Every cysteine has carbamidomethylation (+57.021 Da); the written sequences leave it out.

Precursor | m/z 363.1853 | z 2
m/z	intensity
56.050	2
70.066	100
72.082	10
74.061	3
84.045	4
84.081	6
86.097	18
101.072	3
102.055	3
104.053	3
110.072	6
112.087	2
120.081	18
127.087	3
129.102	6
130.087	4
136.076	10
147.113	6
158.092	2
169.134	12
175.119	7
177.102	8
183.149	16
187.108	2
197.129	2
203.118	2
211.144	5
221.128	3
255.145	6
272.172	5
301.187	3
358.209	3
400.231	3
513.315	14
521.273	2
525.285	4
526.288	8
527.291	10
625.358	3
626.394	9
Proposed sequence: GFYGPGK (confidence 95%)
PTMs: none
Theoretical neutral mass: 724.3544 Da
Precursor error: +2.2 ppm
Explained intensity: 50%
Cleavages seen: 4 of 6
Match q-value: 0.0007
Precursor neutral mass: 724.356 Da
Ions assigned: [(70.066, "Imm-P"), (120.081, "Imm-F"), (136.076, "Imm-Y"), (177.102, "a2"), (129.102, "y1-18"), (147.113, "y1"), (84.081, "Imm-K-17"), (130.087, "y1-17"), (358.209, "y4"), (301.187, "y3"), (187.108, "y2-17"), (521.273, "y5")]

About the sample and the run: The peptides come from proteins digested with trypsin. Spectra were acquired by HCD fragmentation.